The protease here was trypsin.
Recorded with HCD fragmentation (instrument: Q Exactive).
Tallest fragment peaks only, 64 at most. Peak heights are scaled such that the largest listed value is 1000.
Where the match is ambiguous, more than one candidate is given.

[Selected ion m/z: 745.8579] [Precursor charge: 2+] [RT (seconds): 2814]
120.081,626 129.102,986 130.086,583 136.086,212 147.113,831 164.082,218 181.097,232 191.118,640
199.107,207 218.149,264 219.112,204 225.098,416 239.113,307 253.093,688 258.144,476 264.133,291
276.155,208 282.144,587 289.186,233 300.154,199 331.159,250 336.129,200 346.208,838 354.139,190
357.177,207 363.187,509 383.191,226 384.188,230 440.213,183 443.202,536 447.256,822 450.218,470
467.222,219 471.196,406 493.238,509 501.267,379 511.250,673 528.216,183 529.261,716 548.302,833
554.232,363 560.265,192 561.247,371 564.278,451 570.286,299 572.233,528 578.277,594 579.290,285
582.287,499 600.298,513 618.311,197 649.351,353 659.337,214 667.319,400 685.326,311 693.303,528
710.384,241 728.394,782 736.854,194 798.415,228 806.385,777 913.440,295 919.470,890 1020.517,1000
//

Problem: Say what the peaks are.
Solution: 147.11 y_1 +K, 276.16 y_2 +E, 363.19 y_3 +S, 450.22 y_4 +S, 578.28 y_5 +Q, 693.30 y_6 +D, 806.39 y_7 +L, 919.47 y_8 +I, 1020.52 y_9 +T, 579.29 y_10²⁺ +H, 219.11 b_2 +AF, 471.20 b_4 +DH, 685.33 b_6 +TI, 798.42 b_7 +L, 913.44 b_8 +D, 129.10 y_1-H2O, 130.09 y_1-NH3, 258.14 y_2-H2O, 560.27 y_5-H2O, 561.25 y_5-NH3, 570.29 y_10-H2O²⁺, 554.23 b_5-H2O, 667.32 b_6-H2O, 191.12 a_2, 443.20 a_4, 736.85 precursor-H2O²⁺, 225.10 int(DH-CO), 239.11 int(HT), 253.09 int(DH), 336.13 int(DHT-H2O), 354.14 int(DHT), 357.18 int(LDQ), 467.22 int(DHTI), 120.08 imm. F

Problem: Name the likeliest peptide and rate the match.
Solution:
1) AFDHTILDQSSEK, firm